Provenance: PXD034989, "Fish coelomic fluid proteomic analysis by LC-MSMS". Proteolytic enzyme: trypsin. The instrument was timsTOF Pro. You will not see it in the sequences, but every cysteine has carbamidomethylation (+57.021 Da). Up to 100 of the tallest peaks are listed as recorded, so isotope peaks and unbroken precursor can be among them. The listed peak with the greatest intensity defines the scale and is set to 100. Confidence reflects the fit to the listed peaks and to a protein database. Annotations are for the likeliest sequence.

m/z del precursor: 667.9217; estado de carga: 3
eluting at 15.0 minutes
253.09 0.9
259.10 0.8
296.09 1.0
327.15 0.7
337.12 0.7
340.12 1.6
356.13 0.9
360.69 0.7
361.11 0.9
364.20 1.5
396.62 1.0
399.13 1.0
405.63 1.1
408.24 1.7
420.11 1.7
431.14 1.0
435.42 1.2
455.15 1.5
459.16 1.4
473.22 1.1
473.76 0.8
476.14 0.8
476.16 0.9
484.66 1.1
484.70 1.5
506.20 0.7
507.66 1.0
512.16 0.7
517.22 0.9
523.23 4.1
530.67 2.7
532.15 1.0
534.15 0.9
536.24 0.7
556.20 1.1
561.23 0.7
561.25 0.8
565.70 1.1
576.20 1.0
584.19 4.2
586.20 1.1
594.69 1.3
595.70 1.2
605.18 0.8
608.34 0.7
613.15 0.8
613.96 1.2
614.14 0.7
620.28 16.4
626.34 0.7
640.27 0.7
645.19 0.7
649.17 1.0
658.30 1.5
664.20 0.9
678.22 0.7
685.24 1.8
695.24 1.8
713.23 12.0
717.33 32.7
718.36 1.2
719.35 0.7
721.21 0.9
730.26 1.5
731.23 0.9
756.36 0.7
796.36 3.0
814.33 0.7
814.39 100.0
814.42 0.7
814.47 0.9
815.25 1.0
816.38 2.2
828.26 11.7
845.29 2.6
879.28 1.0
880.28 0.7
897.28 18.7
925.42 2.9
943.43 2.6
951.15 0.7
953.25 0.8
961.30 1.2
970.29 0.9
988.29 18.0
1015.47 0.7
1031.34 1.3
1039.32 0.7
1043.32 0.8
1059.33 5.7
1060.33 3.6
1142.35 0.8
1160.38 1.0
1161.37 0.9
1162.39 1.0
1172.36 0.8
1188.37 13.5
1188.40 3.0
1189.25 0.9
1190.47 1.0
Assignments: 523.23 [y(4)] | 620.28 [y(5)] | 717.33 [y(6)] | 814.39 [y(7)] | 943.43 [y(8)] | 253.09 [b(2)] | 340.12 [b(3)] | 455.15 [b(4)] | 584.19 [b(5)] | 713.23 [b(6)] | 828.26 [b(7)] | 988.29 [b(8)] | 1059.33 [b(9)] | 1188.37 [b(10)] | 594.69 [b(10)^2+] | 506.20 [y(4)-17] | 796.36 [y(7)-18] | 925.42 [y(8)-18] | 405.63 [b(7)-18^2+] | 970.29 [b(8)-18] | 556.20 [a(5)] | 685.24 [a(6)] | 1160.38 [a(10)] | 361.11 [int. CAE] | 476.14 [int. EDCA] | 534.15 [int. EEDC] | 640.27 [int. PPPCST] | 1060.33 [b(9) 13C]
Best hit: DHSDEEDCAEPPPCSTR
Match probability: 0.99
Modified residues: only the fixed ones
Calculated mass: 2000.7476 Da
Precursor error: -2.2 ppm
Explained intensity: 72%
Backbone bonds with an ion: 12 of 16
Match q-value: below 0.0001
Protein match: Low-density lipoprotein receptor-related protein 2-like isoform X2 (LOC113072713, A0A6P6MYQ4)
Location: 333-349